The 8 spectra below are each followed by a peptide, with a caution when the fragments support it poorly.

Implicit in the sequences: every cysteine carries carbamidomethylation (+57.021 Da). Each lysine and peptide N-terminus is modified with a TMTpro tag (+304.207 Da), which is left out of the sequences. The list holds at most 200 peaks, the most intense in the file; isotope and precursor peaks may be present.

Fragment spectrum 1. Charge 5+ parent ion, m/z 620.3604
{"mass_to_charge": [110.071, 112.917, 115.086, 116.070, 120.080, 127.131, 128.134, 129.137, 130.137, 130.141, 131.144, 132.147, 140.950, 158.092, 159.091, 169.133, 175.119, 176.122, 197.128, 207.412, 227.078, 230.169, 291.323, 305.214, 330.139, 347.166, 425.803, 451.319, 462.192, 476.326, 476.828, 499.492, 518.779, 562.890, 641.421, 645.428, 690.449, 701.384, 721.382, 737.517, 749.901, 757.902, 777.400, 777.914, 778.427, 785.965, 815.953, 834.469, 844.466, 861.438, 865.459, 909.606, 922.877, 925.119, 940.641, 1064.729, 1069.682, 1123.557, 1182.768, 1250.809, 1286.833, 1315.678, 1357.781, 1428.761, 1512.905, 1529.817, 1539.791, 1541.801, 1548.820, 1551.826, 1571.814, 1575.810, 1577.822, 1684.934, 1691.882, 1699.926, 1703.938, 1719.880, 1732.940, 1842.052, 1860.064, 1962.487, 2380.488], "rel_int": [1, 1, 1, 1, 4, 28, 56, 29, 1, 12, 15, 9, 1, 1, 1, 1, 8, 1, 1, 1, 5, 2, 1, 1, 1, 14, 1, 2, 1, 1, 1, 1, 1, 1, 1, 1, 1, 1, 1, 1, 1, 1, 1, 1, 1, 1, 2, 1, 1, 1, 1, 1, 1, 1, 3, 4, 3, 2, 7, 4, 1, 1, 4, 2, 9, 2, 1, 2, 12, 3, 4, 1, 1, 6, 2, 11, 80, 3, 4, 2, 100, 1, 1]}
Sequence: DVMALSAQHGISGFPVLEGKK via the M+1 peak (90%)
Annotation:
- imm H, 110.071
- imm F, 120.080
- reporter, 127.131
- reporter, 128.134
- reporter, 129.137
- reporter, 130.137
- reporter, 130.141
- reporter, 131.144
- reporter, 132.147
- whole tag, 305.214
- y1, 451.319
- y6^2, 641.421
- b4, 721.382
- b12^2, 757.902
- b13-H2O^2, 777.400
- b5, 834.469
- y3, 940.641
- y4, 1069.682
- y5, 1182.768
- b13, 1571.814

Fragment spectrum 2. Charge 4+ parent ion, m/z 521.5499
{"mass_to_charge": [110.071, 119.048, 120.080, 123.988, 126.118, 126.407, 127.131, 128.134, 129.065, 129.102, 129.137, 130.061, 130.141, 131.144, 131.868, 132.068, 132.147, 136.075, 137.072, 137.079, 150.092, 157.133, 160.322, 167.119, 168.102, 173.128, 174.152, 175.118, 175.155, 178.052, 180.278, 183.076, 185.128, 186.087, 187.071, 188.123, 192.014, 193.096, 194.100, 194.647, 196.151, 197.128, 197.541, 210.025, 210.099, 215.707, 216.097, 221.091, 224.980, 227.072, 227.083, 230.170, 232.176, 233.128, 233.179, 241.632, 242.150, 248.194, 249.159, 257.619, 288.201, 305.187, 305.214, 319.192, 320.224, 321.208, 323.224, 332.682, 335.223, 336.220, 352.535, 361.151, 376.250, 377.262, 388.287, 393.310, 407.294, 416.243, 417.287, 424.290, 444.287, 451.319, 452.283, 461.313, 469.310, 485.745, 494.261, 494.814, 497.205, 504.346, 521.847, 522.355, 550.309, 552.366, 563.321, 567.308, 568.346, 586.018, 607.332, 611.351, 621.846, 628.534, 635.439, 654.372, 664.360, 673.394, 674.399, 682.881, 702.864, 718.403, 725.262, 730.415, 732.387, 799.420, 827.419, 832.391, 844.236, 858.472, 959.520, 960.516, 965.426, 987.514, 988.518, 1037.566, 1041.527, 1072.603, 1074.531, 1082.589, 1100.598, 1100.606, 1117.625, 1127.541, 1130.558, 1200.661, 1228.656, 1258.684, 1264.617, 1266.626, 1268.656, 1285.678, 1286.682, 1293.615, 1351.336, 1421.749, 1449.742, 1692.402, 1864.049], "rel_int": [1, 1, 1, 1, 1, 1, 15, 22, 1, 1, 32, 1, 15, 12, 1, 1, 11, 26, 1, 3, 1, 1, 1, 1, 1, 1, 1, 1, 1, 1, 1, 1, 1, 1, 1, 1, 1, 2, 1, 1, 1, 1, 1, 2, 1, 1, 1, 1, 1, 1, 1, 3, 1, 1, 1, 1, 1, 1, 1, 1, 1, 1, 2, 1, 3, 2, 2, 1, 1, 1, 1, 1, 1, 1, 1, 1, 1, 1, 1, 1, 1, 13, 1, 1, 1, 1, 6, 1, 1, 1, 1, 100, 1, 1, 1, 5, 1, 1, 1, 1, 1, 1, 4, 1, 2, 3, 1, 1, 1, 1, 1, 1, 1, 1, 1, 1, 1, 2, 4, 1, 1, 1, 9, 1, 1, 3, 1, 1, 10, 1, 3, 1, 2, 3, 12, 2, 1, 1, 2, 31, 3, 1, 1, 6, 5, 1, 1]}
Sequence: RPDGQELQGYLAK (99%)
Annotation:
- reporter, 126.118
- reporter, 127.131
- reporter, 128.134
- reporter, 129.137
- reporter, 130.141
- reporter, 131.144
- reporter, 132.147
- imm Y, 136.075
- imm Y+i, 137.079
- int(LA-CO), 157.133
- int(LA), 185.128
- int(GQ), 186.087
- int(GY-CO), 193.096
- int(GY-CO)+i, 194.100
- int(GY), 221.091
- int(LQ), 242.150
- whole tag, 305.214
- y1, 451.319
- b1, 461.313
- b6-NH3^2, 485.745
- b6^2, 494.261
- y2-H2O, 504.346
- y3, 635.439
- b3, 673.394
- b3+i, 674.399
- b4, 730.415
- b5, 858.472
- a6, 959.520
- a6+i, 960.516
- b6, 987.514
- a7, 1072.603
- b7-H2O, 1082.589
- b7, 1100.598
- a8, 1200.661
- b8, 1228.656
- b9-NH3, 1268.656
- b9, 1285.678
- b9+i, 1286.682

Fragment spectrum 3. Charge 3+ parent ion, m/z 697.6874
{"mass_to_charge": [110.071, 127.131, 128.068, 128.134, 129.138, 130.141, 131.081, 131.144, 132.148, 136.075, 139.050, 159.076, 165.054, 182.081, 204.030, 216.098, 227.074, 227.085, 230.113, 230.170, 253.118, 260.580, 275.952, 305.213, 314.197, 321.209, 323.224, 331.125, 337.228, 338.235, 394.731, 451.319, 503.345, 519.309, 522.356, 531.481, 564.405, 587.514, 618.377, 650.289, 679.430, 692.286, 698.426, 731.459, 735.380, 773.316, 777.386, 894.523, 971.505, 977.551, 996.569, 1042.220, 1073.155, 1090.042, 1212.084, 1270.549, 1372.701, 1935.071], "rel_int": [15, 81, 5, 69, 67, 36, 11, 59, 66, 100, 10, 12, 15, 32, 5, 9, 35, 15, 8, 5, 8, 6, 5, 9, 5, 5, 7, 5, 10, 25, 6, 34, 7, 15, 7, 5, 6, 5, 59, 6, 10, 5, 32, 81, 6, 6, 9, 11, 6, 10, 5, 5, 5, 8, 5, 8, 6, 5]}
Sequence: VDVIYTNTDNNVVSAY (90%)
Annotation:
- reporter, 127.131
- reporter, 128.134
- reporter, 129.138
- reporter, 130.141
- int(SA-CO), 131.081
- reporter, 131.144
- reporter, 132.148
- imm Y, 136.075
- int(SA), 159.076
- y1, 182.081
- int(TN), 216.098
- y2, 253.118
- whole tag, 305.213
- int(NTD), 331.125
- b2, 519.309
- b3, 618.377
- b4, 731.459
- b5, 894.523
- b6-H2O, 977.551

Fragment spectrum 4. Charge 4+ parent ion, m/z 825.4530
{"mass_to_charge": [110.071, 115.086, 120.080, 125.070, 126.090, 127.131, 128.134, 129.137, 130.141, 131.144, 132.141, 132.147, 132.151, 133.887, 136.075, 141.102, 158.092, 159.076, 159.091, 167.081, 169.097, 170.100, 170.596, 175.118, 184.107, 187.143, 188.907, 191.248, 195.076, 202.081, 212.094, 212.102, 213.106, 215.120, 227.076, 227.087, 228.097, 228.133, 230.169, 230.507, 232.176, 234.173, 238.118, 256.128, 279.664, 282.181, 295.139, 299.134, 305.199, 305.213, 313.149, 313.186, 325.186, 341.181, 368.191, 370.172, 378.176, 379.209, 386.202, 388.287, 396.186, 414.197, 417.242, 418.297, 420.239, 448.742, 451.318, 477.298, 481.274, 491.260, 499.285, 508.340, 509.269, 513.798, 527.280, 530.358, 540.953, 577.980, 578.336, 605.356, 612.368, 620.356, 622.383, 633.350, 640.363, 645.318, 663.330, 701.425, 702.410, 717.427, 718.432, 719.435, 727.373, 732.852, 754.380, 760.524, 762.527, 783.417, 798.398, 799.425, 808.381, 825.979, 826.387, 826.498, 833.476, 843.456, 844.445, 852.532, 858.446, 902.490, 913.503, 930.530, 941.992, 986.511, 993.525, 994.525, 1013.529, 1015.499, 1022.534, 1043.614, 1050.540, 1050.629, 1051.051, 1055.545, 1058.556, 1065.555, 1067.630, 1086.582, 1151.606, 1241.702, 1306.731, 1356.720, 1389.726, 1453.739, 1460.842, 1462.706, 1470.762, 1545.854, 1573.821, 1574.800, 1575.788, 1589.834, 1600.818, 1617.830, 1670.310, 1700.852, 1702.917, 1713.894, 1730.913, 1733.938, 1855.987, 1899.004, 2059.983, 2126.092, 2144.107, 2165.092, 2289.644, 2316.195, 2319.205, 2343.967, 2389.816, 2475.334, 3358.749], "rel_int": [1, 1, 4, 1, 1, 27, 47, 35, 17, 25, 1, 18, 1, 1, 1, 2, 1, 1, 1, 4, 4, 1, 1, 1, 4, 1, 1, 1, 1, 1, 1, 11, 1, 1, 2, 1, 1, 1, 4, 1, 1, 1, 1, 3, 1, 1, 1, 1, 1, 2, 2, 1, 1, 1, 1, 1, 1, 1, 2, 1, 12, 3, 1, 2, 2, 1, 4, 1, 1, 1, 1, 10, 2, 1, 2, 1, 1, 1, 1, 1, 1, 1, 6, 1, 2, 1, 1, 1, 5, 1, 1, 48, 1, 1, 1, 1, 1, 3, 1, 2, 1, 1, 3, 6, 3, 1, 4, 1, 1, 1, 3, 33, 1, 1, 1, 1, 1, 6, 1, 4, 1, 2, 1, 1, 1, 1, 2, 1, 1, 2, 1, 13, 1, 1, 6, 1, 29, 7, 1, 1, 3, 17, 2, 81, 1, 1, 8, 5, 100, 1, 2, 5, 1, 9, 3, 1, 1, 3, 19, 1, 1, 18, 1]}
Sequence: DKTNASDSFLPAQ[Deamidated]GTILPNPNGK (45%); else DKTNASDSFLPAQGTILPNPNGK via the M+1 peak (40%)
Annotation (best match):
- imm F, 120.080
- reporter, 127.131
- reporter, 128.134
- reporter, 129.137
- reporter, 130.141
- reporter, 131.144
- reporter, 132.141
- reporter, 132.147
- reporter, 132.151
- int(LPA), 282.181
- whole tag, 305.213
- int(LPN), 325.186
- y5^2, 417.242
- b1, 420.239
- y1, 451.318
- b3^2, 477.298
- y2, 508.340
- y7-NH3^2, 513.798
- y3-NH3, 605.356
- y3, 622.383
- y4-H2O, 701.425
- y4-NH3, 702.410
- y4, 719.435
- y5, 833.476
- b2, 852.532
- y6-NH3, 913.503
- y6, 930.530
- y7, 1043.614
- b4, 1067.630
- b12, 1855.987
- b15-NH3, 2126.092
- y18-NH3, 2144.107

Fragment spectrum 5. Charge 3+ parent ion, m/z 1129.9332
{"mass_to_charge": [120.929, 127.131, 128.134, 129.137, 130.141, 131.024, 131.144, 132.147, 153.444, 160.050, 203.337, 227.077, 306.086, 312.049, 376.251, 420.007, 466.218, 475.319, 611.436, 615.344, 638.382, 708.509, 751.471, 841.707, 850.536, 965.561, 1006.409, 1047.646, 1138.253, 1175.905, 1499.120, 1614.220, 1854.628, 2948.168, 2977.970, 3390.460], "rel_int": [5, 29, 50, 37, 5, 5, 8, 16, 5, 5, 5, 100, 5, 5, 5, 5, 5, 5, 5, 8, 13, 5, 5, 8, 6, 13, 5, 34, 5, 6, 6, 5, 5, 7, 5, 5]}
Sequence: AVYIVDSPAM[Oxidation]LFDVGYYDPTELRK via the M+1 peak (80%); else AVYIVDSP[Oxidation]AMLFDVGYYDPTELRK via the M+1 peak (10%)
Annotation (best match):
- reporter, 127.131
- reporter, 128.134
- reporter, 129.137
- reporter, 130.141
- reporter, 131.144
- reporter, 132.147
- b1, 376.251
- b2, 475.319
- b3, 638.382
- b4, 751.471
- b5, 850.536
- b6, 965.561
- y6, 1047.646

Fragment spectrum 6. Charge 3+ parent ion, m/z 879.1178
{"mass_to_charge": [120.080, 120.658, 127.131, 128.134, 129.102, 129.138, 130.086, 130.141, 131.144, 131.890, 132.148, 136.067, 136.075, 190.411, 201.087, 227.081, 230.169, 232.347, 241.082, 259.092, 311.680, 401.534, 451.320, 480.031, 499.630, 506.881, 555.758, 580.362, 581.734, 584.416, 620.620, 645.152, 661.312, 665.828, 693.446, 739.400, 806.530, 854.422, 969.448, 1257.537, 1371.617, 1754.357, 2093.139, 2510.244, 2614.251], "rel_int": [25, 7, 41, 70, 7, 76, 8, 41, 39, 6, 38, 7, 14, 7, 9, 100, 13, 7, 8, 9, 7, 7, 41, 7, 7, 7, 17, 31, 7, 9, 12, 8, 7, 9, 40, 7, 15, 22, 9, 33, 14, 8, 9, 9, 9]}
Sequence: FTADDDCAGLAEEELLEK via the M+1 peak (90%)
Annotation:
- imm F, 120.080
- reporter, 127.131
- reporter, 128.134
- reporter, 129.138
- reporter, 130.141
- reporter, 131.144
- reporter, 132.148
- y1, 451.320
- y2, 580.362
- y3, 693.446
- b4, 739.400
- y4, 806.530
- b5, 854.422
- b6, 969.448
- b9, 1257.537

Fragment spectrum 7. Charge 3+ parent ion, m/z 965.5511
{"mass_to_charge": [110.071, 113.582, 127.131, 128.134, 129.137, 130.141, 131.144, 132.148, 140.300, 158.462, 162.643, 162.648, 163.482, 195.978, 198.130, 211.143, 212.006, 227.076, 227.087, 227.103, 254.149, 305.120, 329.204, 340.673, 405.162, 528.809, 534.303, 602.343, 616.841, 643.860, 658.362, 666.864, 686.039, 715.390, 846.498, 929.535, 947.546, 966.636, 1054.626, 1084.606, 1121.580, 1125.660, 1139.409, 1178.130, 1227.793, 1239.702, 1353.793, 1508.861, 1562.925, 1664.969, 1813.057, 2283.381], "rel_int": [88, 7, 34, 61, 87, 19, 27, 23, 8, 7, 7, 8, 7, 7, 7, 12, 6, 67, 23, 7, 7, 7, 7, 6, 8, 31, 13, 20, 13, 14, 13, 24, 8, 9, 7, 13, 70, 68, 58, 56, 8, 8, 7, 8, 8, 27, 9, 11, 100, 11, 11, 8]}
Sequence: SLGGIGGTHFTPIINAPEVAILGLSR (90%)
Annotation:
- imm H, 110.071
- reporter, 127.131
- reporter, 128.134
- reporter, 129.137
- reporter, 130.141
- reporter, 131.144
- reporter, 132.148
- int(PI), 211.143
- int(PE), 227.103
- b11^2, 666.864
- b12^2, 715.390
- b7, 846.498
- b8-H2O, 929.535
- b8, 947.546
- y10, 1054.626
- b9, 1084.606
- y11, 1125.660
- y12, 1239.702
- y15, 1562.925

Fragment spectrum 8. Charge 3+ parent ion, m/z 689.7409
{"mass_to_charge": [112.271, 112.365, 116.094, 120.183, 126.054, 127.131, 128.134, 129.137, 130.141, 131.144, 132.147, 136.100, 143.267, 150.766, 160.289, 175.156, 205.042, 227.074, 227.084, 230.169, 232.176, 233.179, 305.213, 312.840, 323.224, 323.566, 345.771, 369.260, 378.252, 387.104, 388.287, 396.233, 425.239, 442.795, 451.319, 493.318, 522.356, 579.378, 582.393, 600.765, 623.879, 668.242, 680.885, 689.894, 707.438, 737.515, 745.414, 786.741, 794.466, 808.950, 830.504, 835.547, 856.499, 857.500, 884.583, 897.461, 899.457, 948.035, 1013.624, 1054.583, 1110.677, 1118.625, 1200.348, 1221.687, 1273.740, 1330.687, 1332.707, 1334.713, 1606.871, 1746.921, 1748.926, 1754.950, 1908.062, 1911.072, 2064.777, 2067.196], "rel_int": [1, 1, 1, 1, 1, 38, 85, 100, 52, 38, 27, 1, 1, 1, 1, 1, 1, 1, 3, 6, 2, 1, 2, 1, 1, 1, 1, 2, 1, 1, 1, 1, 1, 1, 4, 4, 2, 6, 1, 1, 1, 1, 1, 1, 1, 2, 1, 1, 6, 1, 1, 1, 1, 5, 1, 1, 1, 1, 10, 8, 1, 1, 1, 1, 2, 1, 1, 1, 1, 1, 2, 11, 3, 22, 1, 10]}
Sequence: no reliable match

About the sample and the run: The proteins were cleaved with trypsin. Instrument = Orbitrap Exploris 480. Processing: isotope clusters collapsed and converted to charge 1; other peaks left as measured.